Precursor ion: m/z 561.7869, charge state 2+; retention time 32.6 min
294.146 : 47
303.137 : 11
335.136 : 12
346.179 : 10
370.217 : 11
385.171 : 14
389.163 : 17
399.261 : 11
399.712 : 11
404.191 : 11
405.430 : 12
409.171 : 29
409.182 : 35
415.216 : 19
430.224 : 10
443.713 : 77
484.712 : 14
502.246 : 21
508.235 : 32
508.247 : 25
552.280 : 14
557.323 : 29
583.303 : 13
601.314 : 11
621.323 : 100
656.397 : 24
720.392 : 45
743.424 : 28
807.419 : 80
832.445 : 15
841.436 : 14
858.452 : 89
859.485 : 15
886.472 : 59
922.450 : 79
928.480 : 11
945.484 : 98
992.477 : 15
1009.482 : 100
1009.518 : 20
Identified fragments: y2+ +M(ox)K at 294.15, y3+ +D at 409.17, y4+ +V at 508.24, y5+ +L at 621.32, y6+ +V at 720.39, y7+ +S at 807.42, y8+ +D at 922.45, y9+ +S at 1009.48, b5+ at 502.25, y5-CH4SO+ at 557.32, y6-CH4SO+ at 656.40, y7-CH4SO+ at 743.42, y8-CH4SO+ at 858.45, y9-CH4SO+ at 945.48, b4-H2O+ at 385.17, internal-SDSV at 389.16, internal-SVLV at 399.26, internal-DSVL at 415.22
Call: ISDSVLVDM(ox)K
Estimated confidence: very strong, 99%
Formula: C47H83N11O18S
Error: -4.1 ppm
Explained intensity: 67%
Backbone bonds with an ion: 8 of 9
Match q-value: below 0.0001
Neutral mass: 1121.559 Da
Order not shown by the fragments: M9-K10

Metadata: Origin (species): Bos taurus. Recorded for this sample: material: pool of 4 embryos; time: 8-12 cell stage. Proteolytic enzyme: trypsin. Mass spectrometer: timsTOF.